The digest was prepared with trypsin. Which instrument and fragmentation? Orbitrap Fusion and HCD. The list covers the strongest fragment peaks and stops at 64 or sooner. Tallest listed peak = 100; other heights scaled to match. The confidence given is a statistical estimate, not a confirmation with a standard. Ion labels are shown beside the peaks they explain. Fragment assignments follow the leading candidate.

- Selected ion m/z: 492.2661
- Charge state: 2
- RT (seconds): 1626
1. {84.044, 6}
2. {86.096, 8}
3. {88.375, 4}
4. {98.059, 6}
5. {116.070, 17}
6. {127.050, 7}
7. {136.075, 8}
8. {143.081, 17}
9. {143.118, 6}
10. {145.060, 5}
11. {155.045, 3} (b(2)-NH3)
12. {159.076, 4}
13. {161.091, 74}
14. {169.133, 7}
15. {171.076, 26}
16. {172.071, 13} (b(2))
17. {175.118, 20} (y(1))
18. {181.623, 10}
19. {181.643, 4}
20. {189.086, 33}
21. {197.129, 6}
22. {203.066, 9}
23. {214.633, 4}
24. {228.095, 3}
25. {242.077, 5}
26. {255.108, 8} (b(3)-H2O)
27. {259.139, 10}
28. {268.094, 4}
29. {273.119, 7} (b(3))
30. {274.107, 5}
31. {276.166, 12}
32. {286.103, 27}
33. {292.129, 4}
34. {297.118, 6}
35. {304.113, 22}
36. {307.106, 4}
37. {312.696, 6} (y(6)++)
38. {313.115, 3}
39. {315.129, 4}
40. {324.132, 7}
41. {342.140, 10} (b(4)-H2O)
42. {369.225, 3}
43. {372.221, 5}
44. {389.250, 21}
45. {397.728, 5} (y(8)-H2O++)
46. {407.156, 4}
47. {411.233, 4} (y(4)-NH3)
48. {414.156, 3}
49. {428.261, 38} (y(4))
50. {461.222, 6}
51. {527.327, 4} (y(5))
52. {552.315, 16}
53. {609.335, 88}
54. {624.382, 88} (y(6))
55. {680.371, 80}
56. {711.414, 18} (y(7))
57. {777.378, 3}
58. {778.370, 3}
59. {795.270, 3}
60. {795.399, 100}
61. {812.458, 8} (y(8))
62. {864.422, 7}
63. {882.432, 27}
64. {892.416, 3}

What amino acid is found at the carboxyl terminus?
Arginine (R)

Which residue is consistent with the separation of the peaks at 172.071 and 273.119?
The difference is 101.048, which corresponds to threonine (T), residue mass 101.048.

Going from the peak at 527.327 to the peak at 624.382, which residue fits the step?
The spacing of 97.055 matches proline (P), whose residue mass is 97.053.

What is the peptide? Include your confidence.
GNTSPVPVGR
Certainty: high